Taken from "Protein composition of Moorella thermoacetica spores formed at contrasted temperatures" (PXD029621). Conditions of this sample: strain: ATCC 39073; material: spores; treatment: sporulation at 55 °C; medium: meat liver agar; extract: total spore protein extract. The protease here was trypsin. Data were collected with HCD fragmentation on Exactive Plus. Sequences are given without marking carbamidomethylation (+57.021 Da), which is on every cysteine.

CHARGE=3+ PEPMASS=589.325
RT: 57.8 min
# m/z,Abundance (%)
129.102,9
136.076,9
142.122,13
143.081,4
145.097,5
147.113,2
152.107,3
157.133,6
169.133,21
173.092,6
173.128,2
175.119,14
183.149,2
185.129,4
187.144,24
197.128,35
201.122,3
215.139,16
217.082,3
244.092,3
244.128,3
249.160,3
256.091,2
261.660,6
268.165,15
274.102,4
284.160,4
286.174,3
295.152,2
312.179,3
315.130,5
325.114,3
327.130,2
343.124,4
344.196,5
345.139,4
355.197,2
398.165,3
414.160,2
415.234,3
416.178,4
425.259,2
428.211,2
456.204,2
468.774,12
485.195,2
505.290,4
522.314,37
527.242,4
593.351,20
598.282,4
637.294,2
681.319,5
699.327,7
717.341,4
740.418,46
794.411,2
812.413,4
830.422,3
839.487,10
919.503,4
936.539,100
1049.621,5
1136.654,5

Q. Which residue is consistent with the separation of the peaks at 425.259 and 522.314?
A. Taking the difference yields 97.055, in agreement with proline (P), residue mass 97.053.

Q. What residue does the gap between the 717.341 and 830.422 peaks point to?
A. For a gap of 113.081, the match is leucine or isoleucine (L/I), with residue mass 113.084.

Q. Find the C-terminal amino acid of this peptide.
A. Arginine, written R.

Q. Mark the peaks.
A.
ion	m/z
y1	175.119
y2	312.179
y3	425.259
y4	522.314
y4^2	261.660
y5	593.351
y6	740.418
y7	839.487
y8	936.539
y8^2	468.774
y9	1049.621
y10	1136.654
b2	215.139
b3	286.174
b8	717.341
b9	830.422
y2-17	295.152
y4-17	505.290
b2-18	197.128
b3-18	268.165
b8-18	699.327
b9-18	812.413
a2	187.144
internal-AA	143.081
internal-TA-28	145.097
internal-TA	173.092
internal-SL-28	173.128
internal-SL	201.122
internal-DT	217.082
internal-AGD	244.092
internal-TAA	244.128
internal-GDT-18	256.091
internal-GDT	274.102
internal-AAGD	315.130
internal-PVF	344.196
internal-AGDT	345.139
internal-PVFA	415.234

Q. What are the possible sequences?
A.
#1 ITAAGDTSLPVFAPLHR [0.99]

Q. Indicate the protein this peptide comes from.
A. Uroporphyrinogen decarboxylase (URO-D) domain-containing protein (Moth_1317, Q2RIV9), residues 232 to 248; it is shared, with other genes numbering 2.